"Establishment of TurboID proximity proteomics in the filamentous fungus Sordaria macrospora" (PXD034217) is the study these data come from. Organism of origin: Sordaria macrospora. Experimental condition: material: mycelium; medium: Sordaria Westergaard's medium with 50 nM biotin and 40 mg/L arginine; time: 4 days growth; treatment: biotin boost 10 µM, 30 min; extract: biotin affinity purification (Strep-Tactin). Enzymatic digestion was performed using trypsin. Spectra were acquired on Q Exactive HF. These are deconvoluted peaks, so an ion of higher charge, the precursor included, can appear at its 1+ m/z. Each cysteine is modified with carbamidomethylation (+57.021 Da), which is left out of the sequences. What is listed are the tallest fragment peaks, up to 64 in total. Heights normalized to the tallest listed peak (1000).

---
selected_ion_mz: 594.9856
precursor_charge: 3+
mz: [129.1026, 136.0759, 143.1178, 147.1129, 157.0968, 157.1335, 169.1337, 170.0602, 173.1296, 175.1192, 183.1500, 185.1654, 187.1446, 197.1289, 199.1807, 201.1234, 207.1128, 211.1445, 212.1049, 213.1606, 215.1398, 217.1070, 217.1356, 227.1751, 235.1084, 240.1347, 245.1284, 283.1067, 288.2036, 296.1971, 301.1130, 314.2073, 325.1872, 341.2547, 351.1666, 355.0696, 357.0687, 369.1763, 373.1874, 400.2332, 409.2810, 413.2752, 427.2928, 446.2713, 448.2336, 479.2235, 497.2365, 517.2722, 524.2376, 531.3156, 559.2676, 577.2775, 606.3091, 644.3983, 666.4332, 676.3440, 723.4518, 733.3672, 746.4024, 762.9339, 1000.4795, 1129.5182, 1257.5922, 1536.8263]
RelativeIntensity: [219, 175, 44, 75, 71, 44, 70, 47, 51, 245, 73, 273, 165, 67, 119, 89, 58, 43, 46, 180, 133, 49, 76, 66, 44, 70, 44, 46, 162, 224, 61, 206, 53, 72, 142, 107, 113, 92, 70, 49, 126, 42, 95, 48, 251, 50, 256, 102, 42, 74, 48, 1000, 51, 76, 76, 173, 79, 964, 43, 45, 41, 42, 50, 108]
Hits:
  IVTIVGAED(-18.01)GLGVECLR (80%)
  something else (20%)
Marked peaks:
577.2775  y4
733.3672  y6
185.1654  a2
448.2336  y3
175.1192  y1
296.1971  b3-H2O
129.1026  internal VG-CO
314.2073  b3
213.1606  b2
676.3440  y5
187.1446  internal TI-CO
288.2036  y2
215.1398  internal TI
409.2810  b4-H2O
427.2928  b4
201.1234  internal VT
157.0968  internal VG
197.1289  internal TI-H2O
173.1296  internal VT-CO
1257.5922  y12
559.2676  y4-H2O
413.2752  internal VTIV
1000.4795  y9